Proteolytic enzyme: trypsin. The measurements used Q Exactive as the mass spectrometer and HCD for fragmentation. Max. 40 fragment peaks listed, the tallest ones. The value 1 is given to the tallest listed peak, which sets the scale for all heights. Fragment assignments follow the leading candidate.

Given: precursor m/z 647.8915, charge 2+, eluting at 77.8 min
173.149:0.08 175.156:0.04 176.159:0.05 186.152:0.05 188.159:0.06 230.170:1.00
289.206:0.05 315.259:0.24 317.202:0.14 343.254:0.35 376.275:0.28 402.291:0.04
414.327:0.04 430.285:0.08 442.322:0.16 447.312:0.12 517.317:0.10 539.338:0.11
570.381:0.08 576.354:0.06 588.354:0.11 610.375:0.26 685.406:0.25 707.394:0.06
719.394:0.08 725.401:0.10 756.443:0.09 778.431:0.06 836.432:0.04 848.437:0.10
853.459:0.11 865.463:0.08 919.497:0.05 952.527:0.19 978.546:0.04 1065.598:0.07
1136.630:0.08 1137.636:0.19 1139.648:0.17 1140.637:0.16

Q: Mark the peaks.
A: y1 at 376.275, y2 at 539.338, y3 at 610.375, y4 at 725.401, y5 at 853.459, y6 at 952.527, b1 at 343.254, b2 at 442.322, b3 at 570.381, b4 at 685.406, b5 at 756.443, y4-H2O at 707.394, y5-NH3 at 836.432, a1 at 315.259, a2 at 414.327, intact tag at 230.170

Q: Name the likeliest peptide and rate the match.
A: [TMT6plex]-IVQDAYK[TMT6plex] [confident, 99%]
Likely co-fragmented peptide: [TMT6plex]-SLSAMEAK[TMT6plex], charge 2, m/z 647.87; its peaks: b2 at 430.285, y2 at 447.312, b3 at 517.317, y3 at 576.354, b4 at 588.354, b5 at 719.394, y5 at 778.431, b6 at 848.437, y6 at 865.463, y7 at 978.546